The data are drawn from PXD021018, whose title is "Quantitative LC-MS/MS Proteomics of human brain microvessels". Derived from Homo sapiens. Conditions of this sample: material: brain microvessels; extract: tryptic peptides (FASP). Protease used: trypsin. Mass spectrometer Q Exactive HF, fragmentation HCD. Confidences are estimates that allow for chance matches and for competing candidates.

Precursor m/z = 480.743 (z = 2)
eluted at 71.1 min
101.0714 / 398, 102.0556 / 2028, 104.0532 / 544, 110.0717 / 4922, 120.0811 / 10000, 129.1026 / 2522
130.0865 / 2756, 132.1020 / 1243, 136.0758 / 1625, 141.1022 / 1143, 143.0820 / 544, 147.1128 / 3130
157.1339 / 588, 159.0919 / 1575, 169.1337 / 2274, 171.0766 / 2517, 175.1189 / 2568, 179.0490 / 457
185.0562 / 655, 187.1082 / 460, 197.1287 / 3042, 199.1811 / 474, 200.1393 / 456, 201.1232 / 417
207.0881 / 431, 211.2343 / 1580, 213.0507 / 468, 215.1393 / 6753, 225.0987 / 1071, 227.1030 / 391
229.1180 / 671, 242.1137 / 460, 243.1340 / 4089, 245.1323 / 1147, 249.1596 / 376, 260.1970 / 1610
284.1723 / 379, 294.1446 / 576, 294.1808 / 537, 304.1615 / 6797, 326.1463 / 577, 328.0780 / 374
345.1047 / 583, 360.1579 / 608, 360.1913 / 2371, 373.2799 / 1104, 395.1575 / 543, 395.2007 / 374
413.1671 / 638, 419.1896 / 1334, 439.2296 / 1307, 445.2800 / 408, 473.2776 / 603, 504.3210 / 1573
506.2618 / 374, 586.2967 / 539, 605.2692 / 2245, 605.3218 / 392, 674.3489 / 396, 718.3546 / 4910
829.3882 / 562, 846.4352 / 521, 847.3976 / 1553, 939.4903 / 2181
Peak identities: 175.1189: y1, 304.1615: y2, 419.1896: y3, 605.2692: y4, 718.3546: y5, 847.3976: y6, 243.1340: b2, 829.3882: y6-H2O, 215.1393: a2, 102.0556: immonium E, 159.0919: immonium W
Proposed peptide: LELWDER (almost certain)
Modified residues: none
Calculated mass: 959.4712 Da
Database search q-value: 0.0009
Neutral mass: 959.471 Da
Cleavage: one end was not made by the enzyme
Stretches of unproven order: none